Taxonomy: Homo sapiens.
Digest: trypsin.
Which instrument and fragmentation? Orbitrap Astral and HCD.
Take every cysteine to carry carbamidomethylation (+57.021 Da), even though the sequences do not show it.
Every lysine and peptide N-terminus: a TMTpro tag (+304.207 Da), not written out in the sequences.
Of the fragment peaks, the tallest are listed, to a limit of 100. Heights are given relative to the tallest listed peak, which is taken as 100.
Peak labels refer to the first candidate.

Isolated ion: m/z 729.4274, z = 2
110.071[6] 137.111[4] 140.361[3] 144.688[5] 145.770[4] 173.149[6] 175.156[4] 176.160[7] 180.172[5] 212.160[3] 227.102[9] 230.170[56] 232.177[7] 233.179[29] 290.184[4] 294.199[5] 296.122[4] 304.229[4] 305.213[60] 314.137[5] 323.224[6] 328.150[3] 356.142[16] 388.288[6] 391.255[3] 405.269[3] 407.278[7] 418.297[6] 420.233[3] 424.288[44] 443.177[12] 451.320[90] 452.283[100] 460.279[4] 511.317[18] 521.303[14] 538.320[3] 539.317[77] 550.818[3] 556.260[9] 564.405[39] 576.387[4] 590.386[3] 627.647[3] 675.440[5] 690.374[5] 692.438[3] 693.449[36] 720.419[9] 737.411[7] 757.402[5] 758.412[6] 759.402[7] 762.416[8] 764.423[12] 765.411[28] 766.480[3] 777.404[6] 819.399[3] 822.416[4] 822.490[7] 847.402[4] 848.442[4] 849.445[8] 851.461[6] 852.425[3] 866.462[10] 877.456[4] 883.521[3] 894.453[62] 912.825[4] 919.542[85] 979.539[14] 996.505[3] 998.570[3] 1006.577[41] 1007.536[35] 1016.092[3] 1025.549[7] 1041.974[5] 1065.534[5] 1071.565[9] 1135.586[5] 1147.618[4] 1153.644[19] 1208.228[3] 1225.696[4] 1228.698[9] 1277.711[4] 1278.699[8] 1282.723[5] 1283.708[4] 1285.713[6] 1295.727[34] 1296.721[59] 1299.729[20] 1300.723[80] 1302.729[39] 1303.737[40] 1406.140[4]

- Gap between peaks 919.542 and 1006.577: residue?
  Here the gap is 87.035, a match for serine (S) with its residue mass of 87.032.

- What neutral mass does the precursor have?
  Taking the proton mass 1.00728 off the m/z and then multiplying by 2 gives 1456.840 Da.

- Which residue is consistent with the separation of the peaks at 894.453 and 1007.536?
  The peaks are 113.083 apart, matching leucine or isoleucine (L/I) with residue mass 113.084.

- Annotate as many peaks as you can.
  * 451.320 = y1
* 564.405 = y2
* 693.449 = y3
* 822.490 = y4
* 919.542 = y5
* 460.279 = y5(2+)
* 1006.577 = y6
* 452.283 = b1
* 539.317 = b2
* 765.411 = b4
* 894.453 = b5
* 1007.536 = b6
* 675.440 = y3-H2O
* 521.303 = b2-H2O
* 424.288 = a1
* 511.317 = a2
* 737.411 = a4
* 866.462 = a5
* 979.539 = a6
* 720.419 = p-H2O(2+)
* 227.102 = int PE
* 296.122 = int SPE-H2O
* 314.137 = int SPE
* 443.177 = int SPEE
* 305.213 = intact tag

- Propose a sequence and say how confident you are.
  FSPEELK [0.99]

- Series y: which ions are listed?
  y1, y2, y3, y4, y5 and y6.

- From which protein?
  Alpha-crystallin B chain (CRYAB, P02511), residues 84 to 90.

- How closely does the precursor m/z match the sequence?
  That is an error of -1.4 ppm, since the calculated m/z is 729.4284.